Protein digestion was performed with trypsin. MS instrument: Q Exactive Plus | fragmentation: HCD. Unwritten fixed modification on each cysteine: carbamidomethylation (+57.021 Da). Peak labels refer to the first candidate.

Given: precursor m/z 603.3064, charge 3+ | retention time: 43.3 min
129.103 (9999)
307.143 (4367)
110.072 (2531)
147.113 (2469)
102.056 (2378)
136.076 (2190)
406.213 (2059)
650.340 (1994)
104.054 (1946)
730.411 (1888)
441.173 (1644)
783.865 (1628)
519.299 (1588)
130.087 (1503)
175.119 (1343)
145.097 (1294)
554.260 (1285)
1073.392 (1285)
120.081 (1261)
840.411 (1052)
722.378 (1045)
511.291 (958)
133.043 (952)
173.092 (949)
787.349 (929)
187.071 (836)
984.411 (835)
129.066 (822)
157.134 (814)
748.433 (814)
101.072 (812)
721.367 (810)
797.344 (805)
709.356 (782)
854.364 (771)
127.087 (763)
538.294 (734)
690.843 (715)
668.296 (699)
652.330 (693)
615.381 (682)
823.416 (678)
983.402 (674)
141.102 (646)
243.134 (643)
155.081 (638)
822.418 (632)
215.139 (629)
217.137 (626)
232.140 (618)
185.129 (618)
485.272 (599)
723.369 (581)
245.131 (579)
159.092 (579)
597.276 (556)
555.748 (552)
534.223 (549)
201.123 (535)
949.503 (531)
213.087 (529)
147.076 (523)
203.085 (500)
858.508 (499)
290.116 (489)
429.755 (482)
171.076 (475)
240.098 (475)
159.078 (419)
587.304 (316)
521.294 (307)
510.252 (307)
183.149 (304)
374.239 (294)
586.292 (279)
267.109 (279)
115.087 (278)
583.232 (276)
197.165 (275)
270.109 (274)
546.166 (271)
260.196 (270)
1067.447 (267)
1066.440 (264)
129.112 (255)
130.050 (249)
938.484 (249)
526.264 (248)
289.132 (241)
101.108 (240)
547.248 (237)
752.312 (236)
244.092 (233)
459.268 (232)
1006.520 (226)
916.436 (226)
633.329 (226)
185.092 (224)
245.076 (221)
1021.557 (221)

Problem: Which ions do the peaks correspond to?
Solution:
147.113 → y1 +K
260.196 → y2 +L
374.239 → y3 +N
615.381 → y5 +IQ
730.411 → y6 +D
858.508 → y7 +K
429.755 → y7 2+
1021.557 → y8 +Y
511.291 → y8 2+
633.329 → y10 2+ +ED
690.843 → y11 2+ +D
783.865 → y13 2+ +AD
840.411 → y14 2+ +L
787.349 → b7
597.276 → b10 2+ +YKD
129.103 → y1-H2O
130.087 → y1-NH3
485.272 → y4-NH3
101.108 → a1
101.072 → immonium Q
102.056 → immonium E
136.076 → immonium Y

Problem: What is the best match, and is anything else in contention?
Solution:
1. KLADDEDYKDIQNLK: 99%

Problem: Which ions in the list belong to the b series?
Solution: b7 and b10.